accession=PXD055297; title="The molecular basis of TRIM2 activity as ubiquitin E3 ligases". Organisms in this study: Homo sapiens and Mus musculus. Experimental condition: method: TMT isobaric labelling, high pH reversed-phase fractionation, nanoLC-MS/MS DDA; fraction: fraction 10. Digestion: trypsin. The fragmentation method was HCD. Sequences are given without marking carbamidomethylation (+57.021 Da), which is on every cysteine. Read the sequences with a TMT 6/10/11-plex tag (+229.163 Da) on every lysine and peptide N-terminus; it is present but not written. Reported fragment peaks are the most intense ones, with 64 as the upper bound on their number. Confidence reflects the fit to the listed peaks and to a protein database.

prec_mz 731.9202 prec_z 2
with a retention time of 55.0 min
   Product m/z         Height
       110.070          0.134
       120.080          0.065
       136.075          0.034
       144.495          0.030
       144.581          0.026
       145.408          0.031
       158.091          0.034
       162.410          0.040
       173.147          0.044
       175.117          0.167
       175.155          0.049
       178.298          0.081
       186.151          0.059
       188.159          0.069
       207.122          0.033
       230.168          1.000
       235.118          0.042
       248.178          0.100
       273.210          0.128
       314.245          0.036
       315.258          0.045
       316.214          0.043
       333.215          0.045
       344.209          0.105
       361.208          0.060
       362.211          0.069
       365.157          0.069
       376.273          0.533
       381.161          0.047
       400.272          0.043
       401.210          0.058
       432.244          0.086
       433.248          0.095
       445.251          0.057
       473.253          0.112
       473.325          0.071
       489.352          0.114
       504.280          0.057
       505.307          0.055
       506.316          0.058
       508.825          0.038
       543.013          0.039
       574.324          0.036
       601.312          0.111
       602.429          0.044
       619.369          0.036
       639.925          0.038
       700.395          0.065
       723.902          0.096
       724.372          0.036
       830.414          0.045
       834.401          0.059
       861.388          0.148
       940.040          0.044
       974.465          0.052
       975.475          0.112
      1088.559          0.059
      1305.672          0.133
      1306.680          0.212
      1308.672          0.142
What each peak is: 376.27 is y1 | 489.35 is y2 | 602.43 is y3 | 344.21 is b1 | 473.25 is b2 | 601.31 is b3 | 861.39 is b5 | 974.47 is b6 | 316.21 is a1 | 445.25 is a2 | 230.17 is cleaved tag
Candidate peptides:
1. NEQMELIK (prob. 0.95)
PTMs: only the fixed ones
Elemental formula: C58[13C]8H113N13[15N]2O19S
Calculated mass: 1461.8267 Da
Error: -0.6 ppm
Intensity explained: 42%
Bonds covered: 6 of 7
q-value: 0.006